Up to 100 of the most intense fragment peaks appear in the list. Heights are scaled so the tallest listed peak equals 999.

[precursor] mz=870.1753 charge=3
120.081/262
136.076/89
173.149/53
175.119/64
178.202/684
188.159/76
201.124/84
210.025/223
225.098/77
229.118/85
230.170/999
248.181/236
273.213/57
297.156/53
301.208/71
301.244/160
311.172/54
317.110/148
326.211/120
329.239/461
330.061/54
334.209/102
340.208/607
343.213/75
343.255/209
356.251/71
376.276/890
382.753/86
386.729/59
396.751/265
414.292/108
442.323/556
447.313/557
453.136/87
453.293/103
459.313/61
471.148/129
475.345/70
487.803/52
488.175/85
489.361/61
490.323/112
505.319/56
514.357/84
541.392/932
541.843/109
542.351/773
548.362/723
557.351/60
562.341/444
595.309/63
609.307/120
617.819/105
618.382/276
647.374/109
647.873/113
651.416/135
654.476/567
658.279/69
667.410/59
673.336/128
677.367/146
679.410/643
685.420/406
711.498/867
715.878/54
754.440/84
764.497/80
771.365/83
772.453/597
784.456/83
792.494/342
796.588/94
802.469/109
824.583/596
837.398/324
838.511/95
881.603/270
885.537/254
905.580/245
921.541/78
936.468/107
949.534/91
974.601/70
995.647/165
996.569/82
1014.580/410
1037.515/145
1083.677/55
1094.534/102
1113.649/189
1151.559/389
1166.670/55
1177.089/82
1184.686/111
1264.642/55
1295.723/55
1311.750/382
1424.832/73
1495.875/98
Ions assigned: 230.170 -> tag ion; 541.392 -> b3+; 376.276 -> y1+; 711.498 -> b5+; 548.362 -> y3+; 772.453 -> y5+; 824.583 -> b6+; 654.476 -> b4+; 447.313 -> y2+; 442.323 -> b2+; 329.239 -> b1+; 1014.580 -> y7+; 685.420 -> y4+; 1311.750 -> b12+; 881.603 -> b7+; 885.537 -> y6+; 1113.649 -> y8+; 995.647 -> b8+; 301.244 -> a1+; 317.110 -> internal SGGD; 1184.686 -> y9+; 334.209 -> y4-H2O++; 1495.875 -> b14+; 796.588 -> a6+; 229.118 -> internal DL; 754.440 -> y5-H2O+; 201.124 -> internal IS; 996.569 -> y7-H2O+; 225.098 -> internal SH; 343.213 -> y4++; 1424.832 -> b13+; 667.410 -> y4-H2O+; 386.729 -> y5++; 1166.670 -> y9-H2O+
Best candidate: (tmt)-VIVIGIGNSGGDLAVEISHTAK(tmt), probability 0.99
Calculated monoisotopic mass: 2607.5001 Da | Precursor error: +1.5 ppm | Matched intensity: 52% | Bonds covered: 18 of 21 | Source protein: Flavin-containing monooxygenase 5 (Fmo5, P97872) | Position in protein: 188-209 | Protein's organism: Mus musculus | Observed mass: 2607.504 Da | Residues whose order the peaks leave open: S9-D12

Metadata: Source organism: Mus musculus. Recorded for this sample: run type: fraction series; material: liver; genotype: Hlcs floxed; time: 24 h fasted; tmt mix: eGFP-injected control and iCre-injected Hlcs liver knockout; fraction: 12. Proteolysis: trypsin. Fragmentation by HCD; spectra measured on Orbitrap Fusion Lumos.